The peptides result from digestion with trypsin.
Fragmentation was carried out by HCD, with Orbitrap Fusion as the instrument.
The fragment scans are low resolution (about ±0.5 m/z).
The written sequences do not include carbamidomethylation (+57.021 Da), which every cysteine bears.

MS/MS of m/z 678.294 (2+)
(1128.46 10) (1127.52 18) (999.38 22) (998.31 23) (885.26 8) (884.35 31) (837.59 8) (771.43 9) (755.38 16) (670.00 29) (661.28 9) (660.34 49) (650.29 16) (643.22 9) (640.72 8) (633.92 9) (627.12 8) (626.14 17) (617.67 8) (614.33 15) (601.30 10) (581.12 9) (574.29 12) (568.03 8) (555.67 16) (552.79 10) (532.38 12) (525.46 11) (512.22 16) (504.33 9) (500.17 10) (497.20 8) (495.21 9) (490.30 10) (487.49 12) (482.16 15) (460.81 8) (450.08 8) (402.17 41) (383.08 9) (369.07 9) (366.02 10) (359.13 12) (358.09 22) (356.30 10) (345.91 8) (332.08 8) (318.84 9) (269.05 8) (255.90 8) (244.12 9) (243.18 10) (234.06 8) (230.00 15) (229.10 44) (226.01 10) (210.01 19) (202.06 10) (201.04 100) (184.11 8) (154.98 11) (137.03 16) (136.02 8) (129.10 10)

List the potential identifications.
DLENEENENNK[Label:13C(6)15N(2)]
Match confidence: 99%

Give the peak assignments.
mz,ion
137.03,y1-H2O
154.98,y1
201.04,a2
229.10,b2
269.05,y2
358.09,b3
383.08,y3
495.21,y4-NH3
512.22,y4
601.30,b5
626.14,y5
627.12,y5 iso1
755.38,y6
884.35,y7
885.26,y7 iso1
998.31,y8
1127.52,y9
1128.46,y9 iso1

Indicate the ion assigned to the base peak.
The annotation at m/z 201.04 is a2, which stands for the first 2 residues (DL), charge 1+, minus CO.

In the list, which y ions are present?
y1, y2, y3, y4, y5, y6, y7, y8 and y9.

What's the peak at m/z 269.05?
m/z: 269.05 | Ion: y2 | Description: the last 2 residues (NK), charge 1+